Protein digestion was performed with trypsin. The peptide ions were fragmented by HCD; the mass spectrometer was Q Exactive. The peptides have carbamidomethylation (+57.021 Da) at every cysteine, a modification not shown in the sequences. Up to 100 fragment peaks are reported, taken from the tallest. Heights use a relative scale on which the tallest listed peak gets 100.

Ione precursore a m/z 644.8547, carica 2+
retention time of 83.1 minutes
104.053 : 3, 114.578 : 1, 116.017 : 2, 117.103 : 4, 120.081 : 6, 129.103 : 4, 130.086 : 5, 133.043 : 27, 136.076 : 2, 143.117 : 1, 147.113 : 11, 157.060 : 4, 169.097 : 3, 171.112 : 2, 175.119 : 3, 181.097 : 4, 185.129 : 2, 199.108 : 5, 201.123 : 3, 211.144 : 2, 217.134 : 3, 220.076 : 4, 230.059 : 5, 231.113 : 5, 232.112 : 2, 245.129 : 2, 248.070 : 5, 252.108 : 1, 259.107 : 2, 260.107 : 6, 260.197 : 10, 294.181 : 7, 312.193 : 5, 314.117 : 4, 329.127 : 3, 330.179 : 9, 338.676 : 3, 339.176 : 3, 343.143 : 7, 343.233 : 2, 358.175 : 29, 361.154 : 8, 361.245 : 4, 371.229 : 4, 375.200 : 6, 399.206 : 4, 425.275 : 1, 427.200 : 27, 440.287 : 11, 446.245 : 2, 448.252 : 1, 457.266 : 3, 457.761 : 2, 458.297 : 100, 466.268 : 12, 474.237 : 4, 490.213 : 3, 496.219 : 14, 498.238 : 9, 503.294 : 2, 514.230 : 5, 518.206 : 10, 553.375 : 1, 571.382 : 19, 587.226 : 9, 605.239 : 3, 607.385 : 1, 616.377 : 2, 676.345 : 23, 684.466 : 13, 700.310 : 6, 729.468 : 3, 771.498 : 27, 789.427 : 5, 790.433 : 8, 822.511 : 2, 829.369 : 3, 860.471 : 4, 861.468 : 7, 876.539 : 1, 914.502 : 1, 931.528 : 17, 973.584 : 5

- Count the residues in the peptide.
  Length: 11 residues.

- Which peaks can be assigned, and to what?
  y1 +K 147.113
y2 +I 260.197
y3 +T 361.245
y4 +P 458.297
y5 +I 571.382
y6 +L 684.466
y7 +S 771.498
y8 +C 931.528
y8^2 466.268
b2 +[-17.0265]-QF 259.107
b3 +V 358.175
b4 +C 518.206
b5 +S 605.239
y1-H2O 129.103
y1-NH3 130.086
y3-H2O 343.233
y4-H2O 440.287
y5-H2O 553.375
y8-NH3 914.502
y8-H2O^2 457.266
b5-H2O 587.226
b6-H2O 700.310
a2 231.113
a3 330.179
a4 490.213
int(PT-CO) 171.112
int(PT-H2O) 181.097
int(PT) 199.108
int(SL) 201.123
int(IP) 211.144
int(CS-CO) 220.076
int(CS-H2O) 230.059
int(VC-CO) 232.112
int(CS) 248.070
int(VC) 260.107
int(IPT-H2O) 294.181
int(IPT) 312.193
int(CSL-H2O) 343.143
int(CSL) 361.154
int(LIPT) 425.275
int(CSLI) 474.237
F immonium 120.081
C(cam) immonium 133.043

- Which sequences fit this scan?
  [-17.0265]-QFVCSLIPTIK (confidence 99%)
Likely interfering peptide: HNIMDFAMPFLIQVTR, 3+, precursor 645.00. Ions: y1 175.119, b2 252.108, y4 503.294, y5 616.377, b7 829.369, y8 973.584